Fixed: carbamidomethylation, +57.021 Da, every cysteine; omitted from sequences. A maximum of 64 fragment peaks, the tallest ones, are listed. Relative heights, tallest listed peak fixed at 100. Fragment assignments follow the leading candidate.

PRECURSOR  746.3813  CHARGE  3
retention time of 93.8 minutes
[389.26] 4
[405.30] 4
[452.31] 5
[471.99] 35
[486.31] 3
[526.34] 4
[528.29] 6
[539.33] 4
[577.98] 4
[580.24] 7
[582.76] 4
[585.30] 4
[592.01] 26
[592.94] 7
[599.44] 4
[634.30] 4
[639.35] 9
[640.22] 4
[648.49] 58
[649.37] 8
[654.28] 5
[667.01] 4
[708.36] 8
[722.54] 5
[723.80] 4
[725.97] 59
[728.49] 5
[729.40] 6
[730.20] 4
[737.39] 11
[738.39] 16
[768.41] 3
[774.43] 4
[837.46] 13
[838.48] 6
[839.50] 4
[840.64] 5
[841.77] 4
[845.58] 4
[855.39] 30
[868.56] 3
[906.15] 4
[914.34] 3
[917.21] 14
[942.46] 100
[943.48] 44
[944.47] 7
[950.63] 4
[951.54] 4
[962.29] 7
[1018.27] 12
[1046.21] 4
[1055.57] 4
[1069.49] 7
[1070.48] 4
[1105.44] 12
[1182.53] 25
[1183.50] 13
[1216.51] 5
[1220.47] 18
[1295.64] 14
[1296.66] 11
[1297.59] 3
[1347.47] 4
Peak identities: 405.30 -> y3 +EEK | 774.43 -> y6 +QQL | 845.58 -> y7 +A | 942.46 -> y8 +P | 471.99 -> y8(2+) | 1055.57 -> y9 +I | 585.30 -> b5 | 1069.49 -> b11 | 1182.53 -> b12 +L | 592.01 -> b12(2+) | 1295.64 -> b13 +I | 648.49 -> b13(2+) | 917.21 -> b18(2+) | 1046.21 -> b20(2+) +EE | 639.35 -> b13-H2O(2+) | 943.48 -> y8 isotope | 1070.48 -> b11 isotope | 1183.50 -> b12 isotope | 1296.66 -> b13 isotope
Best match: IVNEEGDGPTGLIPAQQLEEK
Match probability: 90%
Modifications: none; Precursor mass error: -0.1 ppm; Explained intensity: 53%; Bonds covered: 8 of 20; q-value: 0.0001; Measured neutral mass: 2236.122 Da; Residues whose order the peaks leave open: I1-E5, G6-G11, Q16-L18

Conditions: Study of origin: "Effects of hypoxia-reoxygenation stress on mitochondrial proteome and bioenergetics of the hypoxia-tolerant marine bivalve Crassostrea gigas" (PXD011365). Source species: Magallana gigas. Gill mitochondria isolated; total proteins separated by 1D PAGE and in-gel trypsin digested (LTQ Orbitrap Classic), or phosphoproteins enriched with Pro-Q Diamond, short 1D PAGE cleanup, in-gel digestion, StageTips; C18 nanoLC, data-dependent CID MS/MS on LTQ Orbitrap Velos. Sample details: material: gill mitochondria; extract: phosphoprotein-enriched mitochondrial proteins. The peptides result from digestion with trypsin. Tandem mass spectra were obtained by CID. MS2 resolution: low (0.5 m/z tolerance).